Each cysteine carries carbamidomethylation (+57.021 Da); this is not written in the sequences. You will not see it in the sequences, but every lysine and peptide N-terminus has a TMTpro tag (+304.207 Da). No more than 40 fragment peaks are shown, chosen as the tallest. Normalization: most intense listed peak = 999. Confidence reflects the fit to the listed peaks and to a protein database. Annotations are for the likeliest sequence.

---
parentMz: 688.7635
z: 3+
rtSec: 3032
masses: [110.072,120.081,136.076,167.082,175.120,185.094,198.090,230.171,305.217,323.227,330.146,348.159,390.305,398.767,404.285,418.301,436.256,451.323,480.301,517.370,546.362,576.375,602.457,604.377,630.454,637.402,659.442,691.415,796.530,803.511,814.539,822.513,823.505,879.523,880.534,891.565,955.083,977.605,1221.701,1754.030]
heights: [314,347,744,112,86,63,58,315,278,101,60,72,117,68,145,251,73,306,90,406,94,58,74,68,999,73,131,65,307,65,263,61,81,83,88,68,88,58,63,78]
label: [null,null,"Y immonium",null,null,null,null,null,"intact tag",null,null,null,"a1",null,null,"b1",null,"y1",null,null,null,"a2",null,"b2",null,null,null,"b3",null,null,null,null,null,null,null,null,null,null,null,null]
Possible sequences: {"LWSIVDKYK": "95%"}
Modifications: only the fixed ones
Formula: C80[13C]21H161N15[15N]6O23
Matched intensity: 27%
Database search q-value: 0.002
Order not fixed by the main ion series: I4-Y8

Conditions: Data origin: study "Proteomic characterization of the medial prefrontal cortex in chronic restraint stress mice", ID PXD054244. Taxonomy: Mus musculus. Sample conditions: material: medial prefrontal cortex. Cleaved with trypsin. Instrument: Orbitrap Fusion Lumos.